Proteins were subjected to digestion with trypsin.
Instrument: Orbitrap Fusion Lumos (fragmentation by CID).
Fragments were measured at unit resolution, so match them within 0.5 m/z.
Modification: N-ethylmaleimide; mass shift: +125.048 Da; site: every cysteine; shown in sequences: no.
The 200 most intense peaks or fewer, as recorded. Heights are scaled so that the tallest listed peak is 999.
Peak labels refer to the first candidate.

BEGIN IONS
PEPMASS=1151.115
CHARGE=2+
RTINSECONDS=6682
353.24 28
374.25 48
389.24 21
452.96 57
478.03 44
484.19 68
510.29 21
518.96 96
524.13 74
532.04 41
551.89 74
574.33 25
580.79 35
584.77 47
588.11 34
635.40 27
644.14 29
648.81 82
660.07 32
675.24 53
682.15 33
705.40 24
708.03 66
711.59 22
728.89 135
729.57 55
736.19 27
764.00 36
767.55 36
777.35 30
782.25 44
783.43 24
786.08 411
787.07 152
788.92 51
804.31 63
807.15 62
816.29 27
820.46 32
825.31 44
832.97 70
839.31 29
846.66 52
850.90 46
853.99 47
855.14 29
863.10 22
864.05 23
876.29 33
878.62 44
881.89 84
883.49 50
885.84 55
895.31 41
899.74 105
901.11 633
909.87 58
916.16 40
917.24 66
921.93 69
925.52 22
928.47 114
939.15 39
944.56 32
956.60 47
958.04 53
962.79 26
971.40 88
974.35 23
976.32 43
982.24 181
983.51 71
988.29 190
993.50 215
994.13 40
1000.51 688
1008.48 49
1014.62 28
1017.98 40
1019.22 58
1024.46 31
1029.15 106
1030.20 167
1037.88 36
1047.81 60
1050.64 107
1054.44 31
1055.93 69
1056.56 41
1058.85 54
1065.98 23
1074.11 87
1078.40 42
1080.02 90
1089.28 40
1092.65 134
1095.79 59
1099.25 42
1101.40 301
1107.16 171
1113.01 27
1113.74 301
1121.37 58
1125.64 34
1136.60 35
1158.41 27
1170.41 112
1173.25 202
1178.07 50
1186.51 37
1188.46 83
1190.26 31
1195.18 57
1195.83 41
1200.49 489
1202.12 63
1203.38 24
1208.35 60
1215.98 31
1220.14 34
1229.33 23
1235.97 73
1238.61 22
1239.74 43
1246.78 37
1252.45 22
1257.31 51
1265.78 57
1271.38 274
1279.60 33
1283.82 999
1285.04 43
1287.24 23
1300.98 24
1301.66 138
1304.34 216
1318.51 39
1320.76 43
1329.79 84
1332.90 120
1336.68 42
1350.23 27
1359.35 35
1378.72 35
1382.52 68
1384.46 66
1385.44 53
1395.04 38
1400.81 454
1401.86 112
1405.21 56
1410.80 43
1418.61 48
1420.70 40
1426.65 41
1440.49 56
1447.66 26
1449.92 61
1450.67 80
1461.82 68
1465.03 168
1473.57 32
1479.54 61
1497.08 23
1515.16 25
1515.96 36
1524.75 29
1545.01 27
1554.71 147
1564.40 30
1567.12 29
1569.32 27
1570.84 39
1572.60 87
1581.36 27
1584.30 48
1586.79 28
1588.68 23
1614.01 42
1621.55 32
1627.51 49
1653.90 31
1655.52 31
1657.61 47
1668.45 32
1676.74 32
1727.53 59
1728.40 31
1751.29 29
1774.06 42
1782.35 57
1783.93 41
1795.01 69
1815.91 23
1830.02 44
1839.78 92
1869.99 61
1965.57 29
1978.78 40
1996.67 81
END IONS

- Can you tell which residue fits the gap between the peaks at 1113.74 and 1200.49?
  A gap of 86.75 fits serine (S), residue mass 87.03.

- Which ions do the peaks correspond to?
  518.96 y5, 786.08 y8, 787.07 y8 isotope, 901.11 y9, 917.24 b8, 982.24 y10-H2O, 1000.51 y10, 1030.20 b9, 1092.65 y21-H2O 2+, 1101.40 b10, 1113.74 y11, 1170.41 b11-H2O, 1188.46 b11, 1200.49 y12, 1271.38 y13, 1301.66 b12, 1400.81 b13, 1401.86 b13 isotope, 1554.71 b15-H2O, 1572.60 b15

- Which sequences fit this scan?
  VFEEVIAEIASIVDGPISGEVK
Chance of being right: 0.99

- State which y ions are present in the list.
  y5, y8, y9, y10, y11, y12 and y13.